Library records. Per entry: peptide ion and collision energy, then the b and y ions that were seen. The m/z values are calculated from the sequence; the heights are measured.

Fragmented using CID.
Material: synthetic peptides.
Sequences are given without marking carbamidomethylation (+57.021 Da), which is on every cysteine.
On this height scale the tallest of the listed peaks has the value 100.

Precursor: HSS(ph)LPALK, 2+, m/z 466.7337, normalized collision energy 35
795.401 → 28 = y7 / 786.355 → 33 = b7 / 708.369 → 1 = y6 /
673.271 → 31 = b6 / 602.233 → 1 = b5 / 541.371 → 7 = y5 /
505.181 → 42 = b4 / 428.287 → 100 = y4 / 393.681 → 2 = b7²⁺ /
392.097 → 3 = b3 / 331.234 → 7 = y3 / 301.620 → 2 = b5²⁺ /
260.197 → 14 = y2 / 225.098 → 4 = b2 / 147.113 → 13 = y1

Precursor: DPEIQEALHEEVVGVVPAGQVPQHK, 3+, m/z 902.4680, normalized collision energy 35
1744.875 → 6 = b16 / 1645.807 → 3 = b15 / 1546.738 → 2 = b14 /
1543.859 → 1 = y15 / 1489.717 → 7 = b13 / 1390.649 → 6 = b12 /
1291.580 → 6 = b11 / 1280.146 → 3 = b24²⁺ / 1216.680 → 20 = y12 /
1182.637 → 5 = y22²⁺ / 1162.537 → 3 = b10 / 1159.658 → 3 = y11 /
1126.095 → 8 = y21²⁺ / 1099.060 → 6 = b21²⁺ / 1062.066 → 12 = y20²⁺ /
1060.590 → 21 = y10 / 1049.526 → 3 = b20²⁺ / 1033.495 → 4 = b9 /
997.545 → 3 = y19²⁺ / 985.497 → 3 = b19²⁺ / 961.521 → 100 = y9 /
956.986 → 2 = b18²⁺ / 921.468 → 2 = b17²⁺ / 872.941 → 15 = b16²⁺ /
864.469 → 19 = y8 / 836.954 → 7 = y16²⁺ / 823.407 → 39 = b15²⁺ /
793.432 → 9 = y7 / 783.352 → 3 = b7 / 773.873 → 56 = b14²⁺ /
772.433 → 6 = y15²⁺ / 745.362 → 18 = b13²⁺ / 736.410 → 8 = y6 /
712.315 → 5 = b6 / 707.912 → 7 = y14²⁺ / 695.828 → 14 = b12²⁺ /
658.378 → 4 = y13²⁺ / 646.294 → 7 = b11²⁺ / 608.352 → 6 = y5 /
583.272 → 4 = b5 / 581.772 → 2 = b10²⁺ / 530.799 → 3 = y10²⁺ /
517.251 → 1 = b9²⁺ / 509.283 → 11 = y4 / 481.264 → 14 = y9²⁺ /
455.214 → 2 = b4 / 412.230 → 2 = y3 / 397.219 → 3 = y7²⁺ /
284.172 → 2 = y2

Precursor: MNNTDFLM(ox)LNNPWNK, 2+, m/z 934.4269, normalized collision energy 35
1721.741 → 11 = b14 / 1622.763 → 7 = y13 / 1607.698 → 7 = b13 /
1508.720 → 15 = y12 / 1421.619 → 3 = b12 / 1407.673 → 33 = y11 /
1324.566 → 66 = b11 / 1292.646 → 49 = y10 / 1210.523 → 20 = b10 /
1145.577 → 52 = y9 / 1096.480 → 15 = b9 / 1032.493 → 77 = y8 /
983.396 → 13 = b8 / 885.458 → 58 = y7 / 868.907 → 13 = y14²⁺ /
836.361 → 16 = b7 / 811.885 → 14 = y13²⁺ / 772.374 → 53 = y6 /
754.864 → 9 = y12²⁺ / 723.277 → 8 = b6 / 704.340 → 2 = y11²⁺ /
658.331 → 41 = y5 / 576.208 → 14 = b5 / 573.292 → 1 = y9²⁺ /
544.288 → 100 = y4 / 461.181 → 4 = b4 / 447.235 → 7 = y3 /
443.233 → 3 = y7²⁺ / 360.134 → 3 = b3

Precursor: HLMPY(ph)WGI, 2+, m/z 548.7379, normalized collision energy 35
965.374 → 96 = b7 / 908.352 → 67 = b6 / 846.326 → 3 = y6 /
722.273 → 23 = b5 / 715.285 → 100 = y5 / 618.232 → 2 = y4 /
483.191 → 48 = b7²⁺ / 479.243 → 3 = b4 / 454.680 → 9 = b6²⁺ /
382.191 → 70 = b3 / 375.203 → 20 = y3 / 251.150 → 16 = b2 /
189.123 → 19 = y2